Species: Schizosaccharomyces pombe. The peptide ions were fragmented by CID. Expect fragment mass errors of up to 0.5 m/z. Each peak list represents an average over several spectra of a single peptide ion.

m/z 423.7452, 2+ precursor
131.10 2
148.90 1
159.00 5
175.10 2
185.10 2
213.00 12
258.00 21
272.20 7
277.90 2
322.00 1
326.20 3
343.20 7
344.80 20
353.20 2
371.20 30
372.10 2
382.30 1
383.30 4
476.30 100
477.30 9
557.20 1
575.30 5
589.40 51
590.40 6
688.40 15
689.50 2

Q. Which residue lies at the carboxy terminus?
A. Arginine, symbol R.

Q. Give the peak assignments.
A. 175.10 -> y1 | 272.20 -> y2 | 476.30 -> y4 | 589.40 -> y5 | 688.40 -> y6 | 344.80 -> y6²⁺ | 159.00 -> b2 | 258.00 -> b3 | 371.20 -> b4 | 575.30 -> b6 | 353.20 -> b4-H2O | 131.10 -> a2 | 343.20 -> a4 | 372.10 -> b4 isotope | 477.30 -> y4 isotope | 590.40 -> y5 isotope | 689.50 -> y6 isotope

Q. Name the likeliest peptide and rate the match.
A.
#1 SAVLGFPR (prob. 99%)

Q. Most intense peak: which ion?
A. The peak at m/z 476.30 is the ion y4, which here means the last 4 residues (GFPR), charge 1+.

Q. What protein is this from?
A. Probable 5-methyltetrahydropteroyltriglutamate--homocysteine methyltransferase (met26, Q9UT19), residues 4 to 11.